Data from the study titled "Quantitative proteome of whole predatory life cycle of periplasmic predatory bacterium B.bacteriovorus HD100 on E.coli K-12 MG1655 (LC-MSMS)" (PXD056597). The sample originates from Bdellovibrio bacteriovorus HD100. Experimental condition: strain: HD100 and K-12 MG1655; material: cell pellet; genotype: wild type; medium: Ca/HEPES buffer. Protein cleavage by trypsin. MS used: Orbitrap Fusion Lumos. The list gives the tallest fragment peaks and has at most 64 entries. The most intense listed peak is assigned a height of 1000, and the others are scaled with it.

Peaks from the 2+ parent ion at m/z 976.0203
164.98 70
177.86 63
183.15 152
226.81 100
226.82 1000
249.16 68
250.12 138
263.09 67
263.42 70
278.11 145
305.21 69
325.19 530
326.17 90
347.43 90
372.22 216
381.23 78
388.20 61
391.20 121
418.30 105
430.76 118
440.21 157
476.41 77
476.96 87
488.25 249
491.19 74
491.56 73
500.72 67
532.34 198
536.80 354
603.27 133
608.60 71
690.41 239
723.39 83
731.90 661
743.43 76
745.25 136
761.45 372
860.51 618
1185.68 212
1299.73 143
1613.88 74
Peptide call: (+304.21)-INGTAVDPINYILDE - 99%
Elemental formula: C81[13C]7H140N18[15N]2O29 | Theoretical neutral mass: 1950.0271 Da | Error: -0.5 ppm | Intensity explained: 41% | Backbone bonds with an ion: 7 of 14 | From protein: Cell wall-binding protein associated metalloendopeptidase (Bd0398, Q6MQR2) | Location: 320-334 | Taxon: Bdellovibrio bacteriovorus | Precursor neutral mass: 1950.026 Da | Order taken from the database: G3-T4, D7-I9, N10-L13, D14-E15
Peak identities:
164.98 70 (?)
177.86 63 (?)
183.15 152 (?)
226.81 100 (?)
226.82 1000 (?)
249.16 68 (?)
250.12 138 (?)
263.09 67 (y2)
263.42 70 (?)
278.11 145 (?)
305.21 69 (whole tag)
325.19 530 (int PIN)
326.17 90 (int DPI)
347.43 90 (?)
372.22 216 (?)
381.23 78 (?)
388.20 61 (?)
391.20 121 (int INY)
418.30 105 (b1)
430.76 118 (?)
440.21 157 (int DPIN)
476.41 77 (?)
476.96 87 (?)
488.25 249 (int PINY)
491.19 74 (?)
491.56 73 (?)
500.72 67 (?)
532.34 198 (b2)
536.80 354 (?)
603.27 133 (?)
608.60 71 (?)
690.41 239 (b4)
723.39 83 (?)
731.90 661 (?)
743.43 76 (b5-H2O)
745.25 136 (?)
761.45 372 (b5)
860.51 618 (b6)
1185.68 212 (b9)
1299.73 143 (?)
1613.88 74 (?)